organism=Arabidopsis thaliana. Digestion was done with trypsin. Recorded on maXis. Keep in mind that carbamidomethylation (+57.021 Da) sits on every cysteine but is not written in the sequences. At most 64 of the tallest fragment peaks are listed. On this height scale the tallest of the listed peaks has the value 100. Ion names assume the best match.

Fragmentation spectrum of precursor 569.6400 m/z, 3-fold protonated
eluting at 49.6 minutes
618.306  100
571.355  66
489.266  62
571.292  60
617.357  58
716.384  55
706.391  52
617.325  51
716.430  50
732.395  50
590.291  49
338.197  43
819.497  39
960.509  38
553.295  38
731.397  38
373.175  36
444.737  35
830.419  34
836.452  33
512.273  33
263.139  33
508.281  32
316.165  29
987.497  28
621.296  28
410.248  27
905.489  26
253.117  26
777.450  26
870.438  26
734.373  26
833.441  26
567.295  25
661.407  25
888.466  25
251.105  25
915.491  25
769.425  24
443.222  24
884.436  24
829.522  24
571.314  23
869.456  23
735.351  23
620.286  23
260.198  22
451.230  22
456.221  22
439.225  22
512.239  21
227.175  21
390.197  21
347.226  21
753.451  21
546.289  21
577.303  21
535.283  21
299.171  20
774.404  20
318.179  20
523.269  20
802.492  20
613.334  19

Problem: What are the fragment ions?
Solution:
ion	m/z
y3 +NEK	390.197
y4 +V	489.266
y5 +E	618.306
y6 +L	731.397
y9 +ANA	987.497
b8	905.489
b13^2	716.384
y3-NH3	373.175
b5-NH3	590.291
b7-NH3	774.404
b8-NH3	888.466
b8-NH3^2	444.737
int(IAN)	299.171

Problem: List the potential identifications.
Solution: QILHDIANALEVNEK
Assignment confidence: secure
Competing matches: -

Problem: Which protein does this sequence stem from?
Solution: Delta-1-pyrroline-5-carboxylate synthase B (P5CSB, P54888), residues 319 to 333; the same sequence is also encoded elsewhere (other genes: 2).

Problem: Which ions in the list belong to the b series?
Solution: b8 and b13.

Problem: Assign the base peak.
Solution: For m/z 618.306, the assignment is y5: the last 5 residues (EVNEK), charge 1+.